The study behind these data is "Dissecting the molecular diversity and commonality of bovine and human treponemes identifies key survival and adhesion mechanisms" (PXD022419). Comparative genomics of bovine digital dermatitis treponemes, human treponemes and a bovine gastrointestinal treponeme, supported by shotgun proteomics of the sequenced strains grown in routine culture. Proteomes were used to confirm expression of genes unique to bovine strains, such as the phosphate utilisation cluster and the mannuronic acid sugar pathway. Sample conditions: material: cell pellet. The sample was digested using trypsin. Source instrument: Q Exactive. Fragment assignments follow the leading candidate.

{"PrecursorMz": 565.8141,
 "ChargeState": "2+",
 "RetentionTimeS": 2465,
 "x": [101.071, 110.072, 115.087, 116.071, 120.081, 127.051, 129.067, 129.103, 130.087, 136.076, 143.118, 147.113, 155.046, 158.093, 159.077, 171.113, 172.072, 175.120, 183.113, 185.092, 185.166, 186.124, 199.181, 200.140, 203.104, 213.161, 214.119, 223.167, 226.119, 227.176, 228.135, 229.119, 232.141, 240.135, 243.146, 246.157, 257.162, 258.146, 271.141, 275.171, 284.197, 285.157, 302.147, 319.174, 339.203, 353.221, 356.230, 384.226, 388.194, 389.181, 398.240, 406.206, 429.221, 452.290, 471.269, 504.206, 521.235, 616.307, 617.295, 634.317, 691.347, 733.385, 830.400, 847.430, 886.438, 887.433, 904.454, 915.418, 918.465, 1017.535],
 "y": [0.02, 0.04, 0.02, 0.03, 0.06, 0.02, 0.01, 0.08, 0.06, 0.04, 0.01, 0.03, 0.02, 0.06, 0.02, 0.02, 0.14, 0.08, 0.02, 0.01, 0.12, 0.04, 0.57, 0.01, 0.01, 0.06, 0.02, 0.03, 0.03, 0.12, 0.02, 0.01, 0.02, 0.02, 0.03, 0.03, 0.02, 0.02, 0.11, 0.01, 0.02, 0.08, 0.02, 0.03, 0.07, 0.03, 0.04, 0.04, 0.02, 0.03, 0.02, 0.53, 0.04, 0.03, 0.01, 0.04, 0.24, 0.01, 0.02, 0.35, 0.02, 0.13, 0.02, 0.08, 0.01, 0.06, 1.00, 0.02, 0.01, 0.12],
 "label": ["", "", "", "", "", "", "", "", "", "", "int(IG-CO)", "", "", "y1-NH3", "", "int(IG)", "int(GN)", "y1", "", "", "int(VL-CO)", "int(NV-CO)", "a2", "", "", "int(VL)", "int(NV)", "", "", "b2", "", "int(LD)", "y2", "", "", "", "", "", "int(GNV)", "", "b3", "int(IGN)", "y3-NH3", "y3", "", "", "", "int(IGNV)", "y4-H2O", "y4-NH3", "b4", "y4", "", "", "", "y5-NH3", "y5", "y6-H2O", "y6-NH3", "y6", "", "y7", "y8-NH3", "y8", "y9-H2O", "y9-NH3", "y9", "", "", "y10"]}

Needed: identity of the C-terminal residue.
The residue is arginine (R).

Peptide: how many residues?
Its length is 11 residues.

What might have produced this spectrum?
IIGNVLDSSGR
Posterior probability: 99%

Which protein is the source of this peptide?
ATP-grasp domain-containing protein (TPHV1_10085, A0A0B7GSD6, Treponema phagedenis), residues 348 to 358.

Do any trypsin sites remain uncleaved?
None present.

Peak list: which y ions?
y1, y2, y3, y4, y5, y6, y7, y8, y9 and y10.